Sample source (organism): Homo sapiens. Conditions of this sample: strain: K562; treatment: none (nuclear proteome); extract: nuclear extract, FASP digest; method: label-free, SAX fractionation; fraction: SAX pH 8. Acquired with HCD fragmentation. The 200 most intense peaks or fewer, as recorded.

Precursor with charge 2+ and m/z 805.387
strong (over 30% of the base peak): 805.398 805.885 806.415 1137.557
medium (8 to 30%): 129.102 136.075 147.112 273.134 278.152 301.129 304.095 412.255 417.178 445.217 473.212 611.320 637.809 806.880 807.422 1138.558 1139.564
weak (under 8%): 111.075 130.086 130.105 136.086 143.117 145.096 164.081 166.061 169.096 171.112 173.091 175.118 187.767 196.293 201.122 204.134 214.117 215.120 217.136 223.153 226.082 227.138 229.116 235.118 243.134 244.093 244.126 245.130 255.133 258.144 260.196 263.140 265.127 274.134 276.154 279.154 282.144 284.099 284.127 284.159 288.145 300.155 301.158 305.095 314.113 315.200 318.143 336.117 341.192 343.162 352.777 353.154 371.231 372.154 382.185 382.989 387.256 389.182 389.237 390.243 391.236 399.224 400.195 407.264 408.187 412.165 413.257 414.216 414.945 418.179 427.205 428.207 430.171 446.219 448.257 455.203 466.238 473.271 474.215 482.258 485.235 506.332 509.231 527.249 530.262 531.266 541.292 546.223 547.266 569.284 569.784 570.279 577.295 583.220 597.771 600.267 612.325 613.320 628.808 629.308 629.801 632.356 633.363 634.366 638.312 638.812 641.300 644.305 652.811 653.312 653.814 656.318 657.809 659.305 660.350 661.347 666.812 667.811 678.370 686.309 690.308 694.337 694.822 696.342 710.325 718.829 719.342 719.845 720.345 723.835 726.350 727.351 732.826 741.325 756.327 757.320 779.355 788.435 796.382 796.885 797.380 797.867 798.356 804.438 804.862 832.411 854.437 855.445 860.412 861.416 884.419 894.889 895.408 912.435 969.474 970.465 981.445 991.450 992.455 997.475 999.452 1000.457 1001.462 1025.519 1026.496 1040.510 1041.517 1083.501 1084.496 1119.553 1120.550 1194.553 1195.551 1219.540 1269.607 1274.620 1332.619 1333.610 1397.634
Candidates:
- ATYHPADKDYGLMK (prob. 99%)
Modifications: none
Molecular formula: C72H108N18O22S
Calculated monoisotopic mass: 1608.7606 Da
Bond coverage: 12 of 13
Protein match: Protein phosphatase inhibitor 2 (PPP1R2, P41236)
Residues: 54-67
Order taken from the database: A1-T2
Identified fragments:
- 147.112: y(1) +K
- 278.152: y(2) +M
- 391.236: y(3) +L
- 448.257: y(4) +G
- 611.320: y(5) +Y
- 726.350: y(6) +D
- 854.437: y(7) +K
- 969.474: y(8) +D
- 485.235: y(8)++
- 1040.510: y(9) +A
- 1137.557: y(10) +P
- 569.284: y(10)++
- 1274.620: y(11) +H
- 637.809: y(11)++
- 719.342: y(12)++ +Y
- 173.091: b(2) +AT
- 473.212: b(4) +YH
- 641.300: b(6) +PA
- 756.327: b(7) +D
- 884.419: b(8) +K
- 999.452: b(9) +D
- 1219.540: b(11) +YG
- 1332.619: b(12) +L
- 666.812: b(12)++
- 129.102: y(1)-H2O
- 130.086: y(1)-NH3
- 1119.553: y(10)-H2O
- 628.808: y(11)-H2O++
- 710.325: y(12)-H2O++
- 318.143: b(3)-H2O
- 455.203: b(4)-H2O
- 981.445: b(9)-H2O
- 657.809: b(12)-H2O++
- 145.096: a(2)
- 445.217: a(4)
- 796.382: precursor-H2O++
- 143.117: internal GL-CO
- 169.096: internal PA
- 171.112: internal GL
- 217.136: internal LM-CO
- 235.118: internal HP
- 244.126: internal DK
- 245.130: internal LM
- 273.134: internal YH-CO
- 301.129: internal YH
- 336.117: internal DYG
- 690.308: internal PADKDY
- 136.075: Imm-Y
- 130.105: y(1)-H2O 13C
- 279.154: y(2) 13C
- 446.219: a(4) 13C
- 474.215: b(4) 13C
- 569.784: y(10)++ 13C
- 612.325: y(5) 13C
- 629.308: y(11)-H2O++ 13C
- 638.312: y(11)++ 13C
- 638.812: y(11)++ 13C2
- 719.845: y(12)++ 13C
- 720.345: y(12)++ 13C2
- 727.351: y(6) 13C
- 796.885: precursor-H2O++ 13C
- 797.380: precursor-H2O++ 13C2
- 855.445: y(7) 13C
- 1000.457: b(9) 13C
- 1001.462: b(9) 13C2
- 1041.517: y(9) 13C
- 1120.550: y(10)-H2O 13C
- 1138.558: y(10) 13C
- 1139.564: y(10) 13C2
Apparently also in the isolation window: VNENELQQDEPPAK (2+, m/z 805.89): b(2) 214.117, y(3) 315.200, b(3) 343.162, y(4) 412.255, y(5) 541.292, y(6) 656.318, y(8) 912.435, y(9) 1025.519